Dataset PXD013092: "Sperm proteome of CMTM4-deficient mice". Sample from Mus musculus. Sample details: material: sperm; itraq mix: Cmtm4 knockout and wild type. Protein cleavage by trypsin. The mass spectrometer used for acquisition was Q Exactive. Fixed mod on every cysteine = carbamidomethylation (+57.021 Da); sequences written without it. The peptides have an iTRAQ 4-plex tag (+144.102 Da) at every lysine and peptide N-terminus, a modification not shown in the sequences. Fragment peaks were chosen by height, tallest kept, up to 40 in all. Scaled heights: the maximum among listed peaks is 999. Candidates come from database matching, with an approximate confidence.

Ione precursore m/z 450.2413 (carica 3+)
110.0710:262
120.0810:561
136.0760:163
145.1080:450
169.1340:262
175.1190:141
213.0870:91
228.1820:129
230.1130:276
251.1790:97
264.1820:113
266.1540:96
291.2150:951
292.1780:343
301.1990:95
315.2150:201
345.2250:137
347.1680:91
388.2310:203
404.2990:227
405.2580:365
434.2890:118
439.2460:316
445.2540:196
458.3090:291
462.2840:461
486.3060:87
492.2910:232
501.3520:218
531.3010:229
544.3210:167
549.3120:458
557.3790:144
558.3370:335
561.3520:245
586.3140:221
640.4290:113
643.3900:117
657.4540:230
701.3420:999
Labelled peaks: 291.2150 y1 +K | 405.2580 y2 +N | 492.2910 y3 +S | 549.3120 y4 +G | 292.1780 b1 +F | 439.2460 b2 +F | 586.3140 b3 +F | 701.3420 b4 +D | 388.2310 y2-NH3 | 531.3010 y4-H2O | 266.1540 y4-H2O++ | 264.1820 a1 | 120.0810 F immonium | 145.1080 cleaved tag
Suggested sequence: FFFDVGSNK - 99%
Modified residues: only the fixed ones
Calculated mass: 1347.7067 Da
Protein match: Transcriptional activator protein Pur-alpha (Pura, P42669)
Taxon: Mus musculus
Measured neutral mass: 1347.702 Da
Order not shown by the fragments: none